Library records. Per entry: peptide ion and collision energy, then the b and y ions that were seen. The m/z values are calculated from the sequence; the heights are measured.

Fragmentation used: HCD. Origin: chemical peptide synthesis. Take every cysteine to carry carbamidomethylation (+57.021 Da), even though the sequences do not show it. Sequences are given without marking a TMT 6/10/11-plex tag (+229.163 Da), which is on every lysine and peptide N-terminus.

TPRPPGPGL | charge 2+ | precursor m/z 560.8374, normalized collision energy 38
189.12	2	y(2)
286.18	62	y(3)
331.22	78	b(1)
341.22	2	b(4)^2
343.20	6	y(4)
389.74	2	b(5)^2
418.25	15	b(6)^2
440.25	20	y(5)
466.78	4	b(7)^2
495.29	14	b(8)^2
537.30	100	y(6)
584.37	10	b(3)
693.40	3	y(7)
790.46	88	y(8)
835.50	3	b(6)

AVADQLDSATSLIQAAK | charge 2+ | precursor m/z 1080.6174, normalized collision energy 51
301.21	100	b(1)
376.28	8	y(1)
400.28	42	b(2)
447.31	4	y(2)
471.31	20	b(3)
518.35	2	y(3)
586.34	58	b(4)
714.40	17	b(5)
827.48	2	b(6)
942.51	4	b(7)
1029.54	1	b(8)

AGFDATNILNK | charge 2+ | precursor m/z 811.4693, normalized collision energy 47
301.21	47	b(1)
358.23	41	b(2)
376.28	29	y(1)
490.32	21	y(2)
505.30	19	b(3)
603.40	13	y(3)
620.32	100	b(4)
691.36	21	b(5)
716.49	3	y(4)
792.41	13	b(6)
906.45	27	b(7)
1019.54	3	b(8)

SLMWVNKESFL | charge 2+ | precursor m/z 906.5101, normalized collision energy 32
317.20	39	b(1)
430.29	49	b(2)
561.33	75	b(3)
659.39	36	b(7)^2
723.91	100	b(8)^2
747.41	48	b(4)
748.41	12	y(10)^2
767.43	84	b(9)^2
840.96	84	b(10)^2
846.47	36	b(5)
852.50	18	y(5)
960.52	13	b(6)
966.55	45	y(6)
1065.61	33	y(7)
1251.69	32	y(8)
1382.73	15	y(9)
1495.82	8	y(10)

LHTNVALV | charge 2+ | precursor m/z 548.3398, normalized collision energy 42
118.09	1	y(1)
231.17	5	y(2)
343.25	10	b(1)
348.21	100	b(4)^2
397.74	23	b(5)^2
433.26	4	b(6)^2
480.31	18	b(2)
581.36	7	b(3)
695.40	15	b(4)
794.47	5	b(5)
865.51	3	b(6)

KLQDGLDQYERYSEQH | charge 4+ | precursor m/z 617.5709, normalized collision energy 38
156.08	100	y(1)
284.14	1	y(2)
294.22	9	b(1)^2
350.76	6	b(2)^2
414.79	9	b(3)^2
472.30	43	b(4)^2
500.21	2	y(4)
500.81	20	b(5)^2
557.36	11	b(6)^2
587.43	4	b(1)
602.34	7	b(11)^3
614.87	39	b(7)^2
620.27	1	y(9)^2
656.69	1	b(12)^3
663.27	2	y(5)
678.90	14	b(8)^2
685.70	4	b(13)^3
700.51	1	b(2)
728.72	16	b(14)^3
760.43	4	b(9)^2
771.40	9	b(15)^3
824.95	4	b(10)^2
943.60	2	b(4)
1092.57	2	b(14)^2
1111.48	1	y(8)
1228.73	1	b(7)

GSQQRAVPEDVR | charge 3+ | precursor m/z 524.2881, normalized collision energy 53
175.12	95	y(1)
274.19	100	y(2)
287.19	15	b(1)
308.16	2	y(5)^2
374.22	28	b(2)
389.21	11	y(3)
393.72	25	b(5)^2
429.24	12	b(6)^2
478.78	9	b(7)^2
502.28	32	b(3)
518.26	6	y(4)
527.30	1	b(8)^2
591.83	4	b(9)^2
615.31	25	y(5)
630.34	14	b(4)
649.34	2	b(10)^2
714.38	4	y(6)
785.42	6	y(7)
1069.57	2	y(9)

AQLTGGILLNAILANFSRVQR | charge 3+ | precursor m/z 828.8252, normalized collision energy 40
175.12	48	y(1)
301.21	27	b(1)
303.18	9	y(2)
402.25	7	y(3)
429.27	40	b(2)
542.35	24	b(3)
602.35	8	y(10)^2
637.87	8	y(11)^2
643.40	24	b(4)
645.38	10	y(5)
700.42	13	b(5)
757.44	98	b(6)
807.98	8	y(14)^2
870.52	100	b(7)
972.06	12	y(18)^2
977.53	14	y(8)
983.61	54	b(8)
1028.60	15	y(19)^2
1090.61	12	y(9)
1096.69	11	b(9)
1210.74	10	b(10)
1388.78	10	y(12)

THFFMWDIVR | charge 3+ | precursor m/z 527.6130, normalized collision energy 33
175.12	12	y(1)
234.64	19	b(2)^2
274.19	4	y(2)
308.18	71	b(3)^2
331.22	7	b(1)
344.69	2	y(5)^2
381.71	50	b(4)^2
387.27	26	y(3)
410.21	2	y(6)^2
447.23	8	b(5)^2
468.28	100	b(2)
502.30	35	y(4)
540.27	2	b(6)^2
597.78	11	b(7)^2
615.35	31	b(3)
654.33	1	b(8)^2
688.38	62	y(5)
762.41	12	b(4)
819.42	52	y(6)
893.45	6	b(5)
966.49	23	y(7)
1113.56	2	y(8)

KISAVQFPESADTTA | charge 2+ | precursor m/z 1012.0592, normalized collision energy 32
191.10	6	y(2)
292.15	2	y(3)
565.25	4	y(6)
587.43	21	b(1)
616.89	100	b(7)^2
665.42	6	b(8)^2
700.51	13	b(2)
729.94	34	b(9)^2
773.46	20	b(10)^2
787.54	10	b(3)
791.34	24	y(8)
808.97	6	b(11)^2
858.58	27	b(4)
866.49	43	b(12)^2
917.01	10	b(13)^2
938.41	5	y(9)
957.65	39	b(5)
967.54	2	b(14)^2
1085.71	67	b(6)
1232.78	52	b(7)

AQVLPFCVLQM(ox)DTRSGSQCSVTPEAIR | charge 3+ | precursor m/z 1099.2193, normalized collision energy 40
175.12	53	y(1)
288.20	6	y(2)
301.21	46	b(1)
359.24	26	y(3)
393.23	5	y(7)^2
429.27	100	b(2)
488.28	2	y(4)
528.33	95	b(3)
585.34	28	y(5)
641.42	97	b(4)
686.38	12	y(6)
738.47	3	b(5)
774.38	14	y(14)^2
785.45	7	y(7)
824.91	91	y(15)^2
872.48	10	y(8)
882.42	5	y(16)^2
885.54	14	b(6)
1032.51	10	y(9)
1045.57	18	b(7)
1144.64	11	b(8)
1160.57	6	y(10)
1257.72	6	b(9)
1304.63	14	y(12)
1305.64	3	b(21)^2
1391.66	14	y(13)
1648.81	4	y(15)

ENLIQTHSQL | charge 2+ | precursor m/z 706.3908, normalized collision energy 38
132.10	1	y(1)
260.16	3	y(2)
347.19	4	y(3)
359.21	12	b(1)
473.26	32	b(2)
484.25	16	y(4)
533.30	23	b(7)^2
576.81	40	b(8)^2
586.34	100	b(3)
640.84	12	b(9)^2
699.42	94	b(4)
713.36	3	y(6)
827.48	84	b(5)
928.53	61	b(6)
1065.59	3	b(7)

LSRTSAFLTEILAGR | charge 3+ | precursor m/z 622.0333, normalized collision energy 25
175.12	25	y(1)
232.14	9	y(2)
293.70	17	b(3)^2
303.18	15	y(3)
344.22	9	b(4)^2
380.22	11	y(7)^2
423.26	12	b(6)^2
496.79	20	b(7)^2
529.35	46	y(5)
553.33	31	b(8)^2
603.86	23	b(9)^2
658.39	25	y(6)
668.38	100	b(10)^2
724.92	57	b(11)^2
759.44	48	y(7)
761.42	9	y(14)^2
781.46	46	b(12)^2
845.50	34	b(6)
872.52	13	y(8)
1019.59	12	y(9)